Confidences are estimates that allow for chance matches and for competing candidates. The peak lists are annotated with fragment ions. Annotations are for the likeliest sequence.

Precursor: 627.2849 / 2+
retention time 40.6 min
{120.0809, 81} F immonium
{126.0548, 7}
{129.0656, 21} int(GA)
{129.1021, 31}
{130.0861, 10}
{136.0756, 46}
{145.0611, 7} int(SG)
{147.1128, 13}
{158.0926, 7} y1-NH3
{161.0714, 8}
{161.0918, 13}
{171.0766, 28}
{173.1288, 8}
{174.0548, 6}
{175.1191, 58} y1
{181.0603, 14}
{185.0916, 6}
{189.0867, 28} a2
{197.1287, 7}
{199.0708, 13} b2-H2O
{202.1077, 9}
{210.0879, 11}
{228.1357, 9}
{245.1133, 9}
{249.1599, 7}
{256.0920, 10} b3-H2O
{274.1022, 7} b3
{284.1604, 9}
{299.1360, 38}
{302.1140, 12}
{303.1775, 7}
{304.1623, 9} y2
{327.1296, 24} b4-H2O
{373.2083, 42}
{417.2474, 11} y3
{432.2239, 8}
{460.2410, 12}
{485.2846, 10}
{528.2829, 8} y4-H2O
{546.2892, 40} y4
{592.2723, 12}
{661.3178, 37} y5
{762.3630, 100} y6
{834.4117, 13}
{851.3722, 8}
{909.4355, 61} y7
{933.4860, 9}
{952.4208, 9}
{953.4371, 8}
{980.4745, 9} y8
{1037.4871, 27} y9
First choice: ESGAFTDELER
P(correct): 0.99
Mods: none; Calculated monoisotopic mass: 1252.5572 Da; Precursor error: -1.5 ppm; Cleavages seen: 9 of 10; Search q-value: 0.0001; Precursor neutral mass: 1252.555 Da; Order taken from the database: E1-S2

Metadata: Source organism: Arabidopsis thaliana. 10-day liquid-grown seedlings; microsomal fraction, GFP-Trap agarose immunoprecipitation, on-bead trypsin digestion, C18 desalting; LC-MS/MS on Q Exactive HF. Conditions of this sample: material: seedlings; time: 10 days growth; medium: liquid half-strength Murashige and Skoog with 1% sucrose; extract: microsomal fraction, anti-GFP immunoprecipitation. Peptides were generated by digestion with trypsin. How were the spectra acquired? On Q Exactive HF, using HCD.